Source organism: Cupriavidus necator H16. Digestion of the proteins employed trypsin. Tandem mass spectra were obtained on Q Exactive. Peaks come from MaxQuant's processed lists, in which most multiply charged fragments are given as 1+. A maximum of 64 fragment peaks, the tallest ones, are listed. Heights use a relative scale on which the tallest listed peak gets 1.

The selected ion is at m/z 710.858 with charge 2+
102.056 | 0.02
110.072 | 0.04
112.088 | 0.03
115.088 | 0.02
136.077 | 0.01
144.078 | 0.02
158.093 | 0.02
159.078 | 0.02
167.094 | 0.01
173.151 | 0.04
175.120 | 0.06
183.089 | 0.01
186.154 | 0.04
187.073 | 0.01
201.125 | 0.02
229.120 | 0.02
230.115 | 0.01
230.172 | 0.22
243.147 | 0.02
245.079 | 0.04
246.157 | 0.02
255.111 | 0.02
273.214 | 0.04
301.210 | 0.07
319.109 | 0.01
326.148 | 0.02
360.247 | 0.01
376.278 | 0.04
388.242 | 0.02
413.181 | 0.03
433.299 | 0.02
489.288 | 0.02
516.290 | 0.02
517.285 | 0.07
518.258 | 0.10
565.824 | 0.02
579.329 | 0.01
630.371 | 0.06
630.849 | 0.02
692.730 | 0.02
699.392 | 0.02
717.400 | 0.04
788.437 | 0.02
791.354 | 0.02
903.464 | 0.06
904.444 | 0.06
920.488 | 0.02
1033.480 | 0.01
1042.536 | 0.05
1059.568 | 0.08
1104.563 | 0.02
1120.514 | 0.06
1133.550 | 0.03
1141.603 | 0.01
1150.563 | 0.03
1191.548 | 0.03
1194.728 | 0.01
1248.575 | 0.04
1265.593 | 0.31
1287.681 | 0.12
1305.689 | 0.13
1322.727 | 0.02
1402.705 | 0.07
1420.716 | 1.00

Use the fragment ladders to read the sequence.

Given a precursor m/z of 710.858 and a charge of 2+, the neutral mass equals 1419.701 Da.

Reading from the C-terminal end, the y series starts at water plus a proton (19.018):
y ion 518.258: +499.240 = unidentified residues
y ion 791.354: +273.096 = a gap that fits C(+57.02) + L/I, or S + W (order open)
y ion 904.444: +113.090 = L/I
y ion 1033.480: +129.036 = E
y ion 1120.514: +87.034 = S
Step from the final y ion to the whole peptide (MH+): 300.19 = A with the terminal +229.16

b fragments, read from the N-terminus, starting with one proton (1.007):
b1 301.210: +300.203 = A with the terminal +229.16
b2 388.242: +87.032 = S
b3 517.285: +129.043 = E
b4 630.371: +113.086 = L/I
b5 717.400: +87.029 = S
b6 788.437: +71.037 = A
b7 903.464: +115.027 = D
b8 1059.568: +156.104 = R
b10 1287.681: +228.113 = a gap that fits D + L/I, or E + V, or M + P (order open)
From the final b ion to the whole peptide (MH+ minus water): 115.02 = D

From these steps alone: (+229.16)-ASELSADR<gap 228.113>D. I and L are not distinguished.

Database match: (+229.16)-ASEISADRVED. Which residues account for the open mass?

Gap 228.113 -> VE (228.111)
The whole peptide comes to 1419.704 Da, against 1419.701 measured.

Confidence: 0.99
Peak labels: 102.056 immonium E | 112.088 immonium R-NH3 | 230.172 whole tag | 245.079 y2-H2O | 273.214 a1 | 301.210 b1 | 360.247 a2 | 388.242 b2 | 489.288 a3 | 517.285 b3 | 518.258 y4 | 630.371 b4 | 699.392 b5-H2O | 717.400 b5 | 788.437 b6 | 791.354 y7 | 903.464 b7 | 904.444 y8 | 1033.480 y9 | 1042.536 b8-NH3 | 1059.568 b8 | 1120.514 y10 | 1141.603 b9-NH3 | 1287.681 b10 | 1420.716 p